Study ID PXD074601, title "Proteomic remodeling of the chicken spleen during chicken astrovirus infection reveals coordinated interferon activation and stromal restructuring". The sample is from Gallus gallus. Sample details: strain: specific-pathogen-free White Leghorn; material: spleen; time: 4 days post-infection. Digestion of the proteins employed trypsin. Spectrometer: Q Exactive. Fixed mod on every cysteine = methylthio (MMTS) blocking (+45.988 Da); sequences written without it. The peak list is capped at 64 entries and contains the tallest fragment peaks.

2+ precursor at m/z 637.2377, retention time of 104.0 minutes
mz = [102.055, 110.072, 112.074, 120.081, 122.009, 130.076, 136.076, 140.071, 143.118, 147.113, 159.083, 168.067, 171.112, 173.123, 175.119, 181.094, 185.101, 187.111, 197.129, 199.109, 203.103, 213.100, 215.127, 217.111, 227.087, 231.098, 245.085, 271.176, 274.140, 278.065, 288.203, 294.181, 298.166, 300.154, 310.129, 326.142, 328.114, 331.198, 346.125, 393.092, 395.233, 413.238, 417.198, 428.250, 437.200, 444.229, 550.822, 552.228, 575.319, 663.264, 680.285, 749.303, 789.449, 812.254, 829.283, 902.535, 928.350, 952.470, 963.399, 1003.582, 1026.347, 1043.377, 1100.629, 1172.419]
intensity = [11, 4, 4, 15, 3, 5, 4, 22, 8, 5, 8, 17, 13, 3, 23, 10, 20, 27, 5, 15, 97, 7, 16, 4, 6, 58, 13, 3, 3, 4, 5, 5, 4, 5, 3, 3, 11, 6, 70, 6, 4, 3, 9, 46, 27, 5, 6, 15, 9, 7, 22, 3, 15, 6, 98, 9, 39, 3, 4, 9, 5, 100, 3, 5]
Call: TEDVCQDCIR
Estimated probability: 0.99
Other contenders: nothing close
Monoisotopic mass: 1272.4607 Da; Termini: one end was not made by the enzyme; Order not shown by the fragments: none
Marked peaks:
ion	m/z
Imm-E	102.06
y1	175.12
a2	203.10
b2	231.10
y2-17	271.18
internal-CQ	278.07
y2	288.20
b3-18	328.11
b3	346.13
internal-CQD	393.09
y3	437.20
y4	552.23
y5-17	663.26
y5	680.29
y6-17	812.25
y6	829.28
y7	928.35
y8-17	1026.35
y8	1043.38
y9	1172.42